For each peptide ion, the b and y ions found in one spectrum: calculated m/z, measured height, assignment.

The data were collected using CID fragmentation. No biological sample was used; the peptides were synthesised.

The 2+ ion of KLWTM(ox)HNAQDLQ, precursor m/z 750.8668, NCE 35
peak 677.832 10000 <b11 2+>
peak 621.290 7778 <b10 2+>
peak 686.819 3857 <y11 2+>
peak 1259.547 3367 <y10>
peak 1241.573 1260 <b10>
peak 1354.657 1160 <b11>
peak 242.186 834 <b2>
peak 688.326 753 <y6>
peak 676.349 546 <b5>
peak 260.160 497 <y2>
peak 529.313 440 <b4>
peak 630.277 356 <y10 2+>
peak 464.229 326 <b7 2+>
peak 537.238 265 <y9 2+>
peak 574.283 224 <y5>
peak 428.266 152 <b3>
peak 503.246 141 <y4>
peak 563.777 137 <b9 2+>
peak 413.196 133 <y7 2+>
peak 1372.631 129 <y11>
peak 927.451 104 <b7>
peak 813.408 101 <b6>
peak 825.385 89 <y7>
peak 998.488 79 <b8>
peak 1126.546 77 <b9>
peak 972.420 77 <y8>
peak 407.207 56 <b6 2+>
peak 375.187 35 <y3>

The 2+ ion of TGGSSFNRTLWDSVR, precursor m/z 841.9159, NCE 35
peak 1322.612 10000 <b12>
peak 361.219 6729 <y3>
peak 876.457 1202 <y7>
peak 662.326 1091 <y5>
peak 1508.713 1041 <b14>
peak 1021.506 976 <b10>
peak 1207.585 730 <b11>
peak 775.410 701 <y6>
peak 807.374 671 <b8>
peak 476.246 555 <y4>
peak 1409.644 424 <b13>
peak 791.392 418 <y14 2+>
peak 734.371 317 <y12 2+>
peak 647.339 277 <y10 2+>
peak 908.422 267 <b9>
peak 705.326 260 <b13 2+>
peak 762.881 194 <y13 2+>
peak 516.783 186 <y8 2+>
peak 690.855 161 <y11 2+>
peak 573.804 125 <y9 2+>
peak 1293.670 115 <y10>
peak 537.230 108 <b6>
peak 651.273 101 <b7>
peak 274.187 98 <y2>
peak 1146.601 90 <y9>
peak 604.296 88 <b11 2+>
peak 511.257 77 <b10 2+>
peak 303.130 73 <b4>
peak 1032.558 44 <y8>
peak 390.162 40 <b5>
peak 1380.702 39 <y11>
peak 1524.755 14 <y13>
peak 404.191 9 <b8 2+>

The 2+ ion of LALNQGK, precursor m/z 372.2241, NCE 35
peak 559.320 10000 <y5>
peak 185.128 8223 <b2>
peak 630.357 8159 <y6>
peak 147.113 2157 <y1>
peak 315.682 1274 <y6 2+>
peak 597.336 1013 <b6>
peak 204.134 936 <y2>
peak 298.213 788 <b3>
peak 446.236 788 <y4>
peak 540.314 500 <b5>
peak 332.193 421 <y3>
peak 412.255 421 <b4>

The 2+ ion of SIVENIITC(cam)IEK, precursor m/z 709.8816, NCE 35
peak 763.402 10000 <y6>
peak 650.318 6938 <y5>
peak 609.824 5654 <y10 2+>
peak 549.270 4072 <y4>
peak 656.361 3765 <b6>
peak 990.529 3486 <y8>
peak 1119.571 3213 <y9>
peak 1218.640 2371 <y10>
peak 876.486 1737 <y7>
peak 769.445 1438 <b7>
peak 1272.650 1304 <b11>
peak 870.493 999 <b8>
peak 429.234 726 <b4>
peak 389.239 720 <y3>
peak 1143.608 706 <b10>
peak 300.192 688 <b3>
peak 543.277 634 <b5>
peak 1030.524 582 <b9>
peak 276.155 526 <y2>
peak 560.289 300 <y9 2+>
peak 201.123 92 <b2>
peak 666.366 49 <y11 2+>
peak 495.768 24 <y8 2+>
peak 382.205 8 <y6 2+>

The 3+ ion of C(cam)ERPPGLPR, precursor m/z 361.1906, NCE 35
peak 272.121 10000 <b4 2+>
peak 272.172 10000 <y2>
peak 461.267 9736 <y8 2+>
peak 396.746 8960 <y7 2+>
peak 349.158 6191 <b6 2+>
peak 318.695 4746 <y6 2+>
peak 442.277 3438 <y4>
peak 539.330 1849 <y5>
peak 405.700 1647 <b7 2+>
peak 446.182 1232 <b3>
peak 454.226 1185 <b8 2+>
peak 290.081 1160 <b2>
peak 175.119 1147 <y1>
peak 385.256 1119 <y3>
peak 270.169 923 <y5 2+>
peak 136.589 622 <y2 2+>
peak 697.309 454 <b6>
peak 636.383 364 <y6>
peak 223.594 344 <b3 2+>
peak 543.234 240 <b4>
peak 810.393 156 <b7>
peak 193.132 151 <y3 2+>
peak 221.642 96 <y4 2+>
peak 792.484 51 <y7>
peak 640.287 21 <b5>
peak 907.445 4 <b8>

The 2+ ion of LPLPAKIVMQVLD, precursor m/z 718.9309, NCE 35
peak 652.412 10000 <b12 2+>
peak 595.870 7056 <b11 2+>
peak 662.389 3015 <y12 2+>
peak 704.365 1975 <y6>
peak 1113.634 1854 <y10>
peak 546.336 1458 <b10 2+>
peak 963.606 1351 <b9>
peak 1190.733 1316 <b11>
peak 832.565 1277 <b8>
peak 1091.665 1142 <b10>
peak 324.228 1104 <b3>
peak 620.413 959 <b6>
peak 605.296 944 <y5>
peak 613.862 795 <y11 2+>
peak 474.256 505 <y4>
peak 733.497 504 <b7>
peak 492.318 493 <b5>
peak 945.544 464 <y8>
peak 817.449 442 <y7>
peak 346.197 388 <y3>
peak 247.129 354 <y2>
peak 473.276 269 <y8 2+>
peak 1226.718 222 <y11>
peak 421.281 153 <b4>
peak 482.307 149 <b9 2+>
peak 211.144 135 <b2>
peak 367.252 128 <b7 2+>
peak 1016.581 84 <y9>
peak 1303.817 10 <b12>

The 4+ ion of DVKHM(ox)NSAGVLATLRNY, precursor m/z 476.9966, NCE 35
peak 528.251 10000 <b10 2+>
peak 620.311 7251 <b12 2+>
peak 575.302 6689 <b16 3+>
peak 584.793 6143 <b11 2+>
peak 452.225 5444 <y3>
peak 447.559 5186 <b13 3+>
peak 666.357 3721 <y5>
peak 537.287 3635 <b15 3+>
peak 565.309 3599 <y4>
peak 333.682 3035 <y5 2+>
peak 369.201 2274 <y6 2+>
peak 670.835 1591 <b13 2+>
peak 390.197 1536 <b11 3+>
peak 485.254 1382 <b14 3+>
peak 182.081 1157 <y1>
peak 296.124 1082 <y2>
peak 450.206 949 <b8 2+>
peak 737.394 940 <y6>
peak 215.103 939 <b2>
peak 371.171 770 <b6 2+>
peak 564.295 729 <y15 3+>
peak 314.150 626 <b5 2+>
peak 283.158 624 <y4 2+>
peak 425.743 568 <y7 2+>
peak 478.716 500 <b9 2+>
peak 480.257 472 <b4>
peak 539.306 456 <y10 2+>
peak 597.317 422 <y16 3+>
peak 521.596 367 <y14 3+>
peak 343.198 284 <b3>
peak 240.632 273 <b4 2+>
peak 627.292 188 <b5>
peak 741.335 172 <b6>
peak 713.361 168 <y13 2+>
peak 582.822 137 <y11 2+>
peak 727.377 128 <b14 2+>
peak 319.480 107 <b9 3+>
peak 805.428 101 <b15 2+>
peak 956.425 89 <b9>
peak 226.616 84 <y3 2+>
peak 276.794 64 <b7 3+>
peak 828.367 47 <b7>
peak 899.404 44 <b8>
peak 1055.494 38 <b10>
peak 172.102 32 <b3 2+>
peak 850.478 24 <y7>
peak 781.891 15 <y14 2+>
peak 862.449 8 <b16 2+>
peak 895.473 8 <y16 2+>
peak 1077.605 6 <y10>
peak 949.547 3 <y8>

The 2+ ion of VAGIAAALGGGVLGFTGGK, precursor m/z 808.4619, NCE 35
peak 949.510 10000 <y11>
peak 566.293 6846 <y6>
peak 892.489 5288 <y10>
peak 1050.631 5254 <b13>
peak 667.414 3972 <b8>
peak 679.377 3459 <y7>
peak 1062.594 3013 <y12>
peak 937.547 2883 <b12>
peak 724.435 2534 <b9>
peak 835.467 2418 <y9>
peak 509.272 2263 <y5>
peak 554.330 1989 <b7>
peak 1107.652 1740 <b14>
peak 567.319 1475 <y13 2+>
peak 362.203 1453 <y4>
peak 1254.720 1417 <b15>
peak 781.457 1375 <b10>
peak 1133.631 1362 <y13>
peak 1355.768 1201 <b16>
peak 778.446 1194 <y8>
peak 1204.668 1104 <y14>
peak 1275.706 967 <y15>
peak 838.478 832 <b11>
peak 483.293 764 <b6>
peak 261.156 446 <y3>
peak 1469.811 354 <b18>
peak 723.409 221 <y17 2+>
peak 412.255 212 <b5>
peak 638.356 176 <y15 2+>
peak 1412.790 156 <b17>
peak 758.928 140 <y18 2+>
peak 341.218 135 <b4>
peak 694.898 112 <y16 2+>
peak 1445.811 62 <y17>
peak 1388.790 33 <y16>
peak 475.259 17 <y11 2+>

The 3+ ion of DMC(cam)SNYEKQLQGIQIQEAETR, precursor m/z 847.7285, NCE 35
peak 974.490 10000 <y8>
peak 904.919 9624 <b15 2+>
peak 784.348 8984 <b13 2+>
peak 733.348 8555 <y6>
peak 1068.988 5479 <b18 2+>
peak 1144.596 4937 <y10>
peak 699.295 4836 <b11 2+>
peak 1133.509 4717 <b19 2+>
peak 1033.469 4167 <b17 2+>
peak 727.806 3425 <b12 2+>
peak 605.289 3252 <y5>
peak 476.246 2703 <y4>
peak 968.948 2186 <b16 2+>
peak 771.244 2056 <b6>
peak 1068.040 1924 <y18 2+>
peak 1269.524 1790 <b10>
peak 635.266 1722 <b10 2+>
peak 1397.582 1570 <b11>
peak 821.450 1556 <y14 2+>
peak 405.209 1503 <y3>
peak 1156.440 1426 <b9>
peak 276.167 1420 <y2>
peak 1567.688 1266 <b13>
peak 1024.524 1265 <y17 2+>
peak 1087.574 1198 <y9>
peak 1272.654 1157 <y11>
peak 967.503 1091 <y16 2+>
peak 572.801 1035 <y10 2+>
peak 1148.055 1000 <y19 2+>
peak 900.286 921 <b7>
peak 757.402 908 <y13 2+>
peak 487.749 823 <y8 2+>
peak 636.831 786 <y11 2+>
peak 544.291 640 <y9 2+>
peak 1184.033 613 <b20 2+>
peak 1028.381 604 <b8>
peak 693.373 597 <y12 2+>
peak 885.971 516 <y15 2+>
peak 578.724 508 <b9 2+>
peak 407.105 462 <b3>
peak 1454.604 403 <b12>
peak 608.180 211 <b5>
peak 494.137 190 <b4>
peak 423.719 161 <y7 2+>
peak 1808.831 122 <b15>
peak 367.177 90 <y6 2+>
peak 1213.576 85 <y20 2+>
peak 303.148 59 <y5 2+>
peak 1695.746 55 <b14>
peak 247.075 42 <b2>
peak 1385.738 35 <y12>
peak 848.377 23 <b14 2+>
peak 1641.892 9 <y14>
peak 1513.797 8 <y13>

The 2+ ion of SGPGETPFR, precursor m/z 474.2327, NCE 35
peak 402.206 10000 <y7 2+>
peak 520.288 1687 <y4>
peak 419.240 917 <y3>
peak 428.178 720 <b5>
peak 649.330 478 <y5>
peak 430.717 430 <y8 2+>
peak 706.352 392 <y6>
peak 529.225 337 <b6>
peak 299.135 253 <b4>
peak 803.405 205 <y7>
peak 242.114 111 <b3>
peak 773.346 68 <b8>
peak 175.119 59 <y1>
peak 322.187 38 <y2>
peak 145.061 19 <b2>
peak 626.278 15 <b7>
peak 860.426 6 <y8>
peak 353.680 1 <y6 2+>
peak 325.169 1 <y5 2+>

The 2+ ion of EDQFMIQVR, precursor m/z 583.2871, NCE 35
peak 373.135 10000 <b3>
peak 402.246 7622 <y3>
peak 515.330 7324 <y4>
peak 921.497 5635 <y7>
peak 646.370 3987 <y5>
peak 764.328 2832 <b6>
peak 258.169 2690 <y4 2+>
peak 518.766 2402 <y8 2+>
peak 175.119 2273 <y1>
peak 991.455 2258 <b8>
peak 1036.524 2145 <y8>
peak 520.204 2120 <b4>
peak 793.439 2042 <y6>
peak 397.223 1919 <y6 2+>
peak 274.187 1797 <y2>
peak 651.244 1362 <b5>
peak 461.252 1273 <y7 2+>
peak 892.387 1027 <b7>
peak 245.077 618 <b2>

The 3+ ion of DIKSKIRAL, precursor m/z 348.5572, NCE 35
peak 408.277 10000 <y7 2+>
peak 472.324 1459 <y4>
peak 359.240 829 <y3>
peak 464.819 664 <y8 2+>
peak 236.666 654 <y4 2+>
peak 687.451 442 <y6>
peak 229.118 391 <b2>
peak 456.785 334 <b8 2+>
peak 572.340 228 <b5>
peak 600.419 166 <y5>
peak 300.713 102 <y5 2+>
peak 444.245 98 <b4>
peak 203.139 88 <y2>
peak 421.266 77 <b7 2+>
peak 132.102 63 <y1>
peak 286.674 57 <b5 2+>
peak 357.213 50 <b3>
peak 180.124 14 <y3 2+>
peak 685.424 6 <b6>
peak 179.110 3 <b3 2+>
peak 815.546 1 <y7>
peak 343.216 1 <b6 2+>

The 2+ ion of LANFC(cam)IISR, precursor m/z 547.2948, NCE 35
peak 648.350 10000 <y5>
peak 375.235 9336 <y3>
peak 909.461 7998 <y7>
peak 455.234 6274 <y7 2+>
peak 488.319 4873 <y4>
peak 262.151 4592 <y2>
peak 795.418 4407 <y6>
peak 490.753 3523 <y8 2+>
peak 446.240 2922 <b4>
peak 719.354 2437 <b6>
peak 832.439 2008 <b7>
peak 980.498 1895 <y8>
peak 606.270 1888 <b5>
peak 185.128 1748 <b2>
peak 299.171 1440 <b3>
peak 175.119 1216 <y1>
peak 919.471 584 <b8>
peak 244.663 444 <y4 2+>
peak 398.213 435 <y6 2+>

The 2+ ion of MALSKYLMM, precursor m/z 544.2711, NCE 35
peak 885.457 10000 <y7>
peak 938.484 8418 <b8>
peak 772.373 7466 <y6>
peak 807.443 5659 <b7>
peak 203.085 3457 <b2>
peak 281.099 3215 <y2>
peak 316.169 2720 <b3>
peak 956.494 2168 <y8>
peak 443.232 1868 <y7 2+>
peak 469.746 1865 <b8 2+>
peak 685.341 1830 <y5>
peak 403.201 916 <b4>
peak 531.296 763 <b5>
peak 694.359 629 <b6>
peak 557.246 494 <y4>
peak 394.183 270 <y3>
peak 404.225 264 <b7 2+>
peak 478.751 210 <y8 2+>
peak 266.152 13 <b5 2+>
peak 343.174 11 <y5 2+>
peak 150.058 2 <y1>